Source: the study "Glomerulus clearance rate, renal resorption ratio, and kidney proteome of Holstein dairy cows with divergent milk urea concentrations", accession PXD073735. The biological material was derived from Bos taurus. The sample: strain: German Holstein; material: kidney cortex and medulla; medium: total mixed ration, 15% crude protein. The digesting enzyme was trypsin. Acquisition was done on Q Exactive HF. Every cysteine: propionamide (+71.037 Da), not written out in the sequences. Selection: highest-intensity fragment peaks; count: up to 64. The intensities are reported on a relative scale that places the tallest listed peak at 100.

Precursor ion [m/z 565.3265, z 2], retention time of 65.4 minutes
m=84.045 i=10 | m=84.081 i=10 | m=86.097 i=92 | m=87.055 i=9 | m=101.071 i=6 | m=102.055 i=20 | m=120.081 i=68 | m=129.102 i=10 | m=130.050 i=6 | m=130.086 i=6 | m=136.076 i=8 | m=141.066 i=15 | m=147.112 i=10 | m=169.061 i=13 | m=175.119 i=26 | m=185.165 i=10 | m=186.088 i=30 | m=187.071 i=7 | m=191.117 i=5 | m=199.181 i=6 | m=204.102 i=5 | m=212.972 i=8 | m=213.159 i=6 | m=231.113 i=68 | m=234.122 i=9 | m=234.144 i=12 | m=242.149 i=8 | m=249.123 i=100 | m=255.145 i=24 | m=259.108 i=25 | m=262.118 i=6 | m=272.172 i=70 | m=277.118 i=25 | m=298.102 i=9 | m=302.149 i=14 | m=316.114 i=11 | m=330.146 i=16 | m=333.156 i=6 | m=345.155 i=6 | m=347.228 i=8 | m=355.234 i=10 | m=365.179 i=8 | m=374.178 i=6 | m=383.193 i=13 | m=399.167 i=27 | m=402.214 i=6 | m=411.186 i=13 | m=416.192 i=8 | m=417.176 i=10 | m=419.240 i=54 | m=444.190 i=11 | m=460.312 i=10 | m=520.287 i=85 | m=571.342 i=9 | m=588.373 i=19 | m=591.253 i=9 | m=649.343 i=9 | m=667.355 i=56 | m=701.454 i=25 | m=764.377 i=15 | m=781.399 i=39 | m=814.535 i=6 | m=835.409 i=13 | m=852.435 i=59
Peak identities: 84.05 -> E-H2O immonium | 84.08 -> K-NH3 immonium | 86.10 -> L/I immonium | 101.07 -> Q immonium | 102.06 -> a1+ | 129.10 -> y1-H2O+ | 130.09 -> y1-NH3+ | 147.11 -> y1+ | 169.06 -> b2-H2O+ | 187.07 -> b2+ | 234.14 -> y2+ | 298.10 -> b3-H2O+ | 316.11 -> b3+ | 347.23 -> y3+ | 355.23 -> int(IIQ) | 411.19 -> b4-H2O+ | 460.31 -> y4+ | 571.34 -> y5-NH3+ | 588.37 -> y5+ | 701.45 -> y6+ | 814.54 -> y7+
Candidate sequences:
- EGEIIQLISK [almost certain, 99%]
Calculated monoisotopic mass: 1128.6390 Da
Error: -0.5 ppm
Explained intensity: 24%
Bonds covered: 8 of 9
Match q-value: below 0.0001
Protein's organism: Bos taurus
Stretches of unproven order: E1-G2
Probable co-eluting peptide: EFANFTFPR (2+), giving 175.12 -> y1+ | 272.17 -> y2+ | 277.12 -> b2+ | 419.24 -> y3+ | 520.29 -> y4+ | 667.36 -> y5+ | 781.40 -> y6+ | 852.44 -> y7+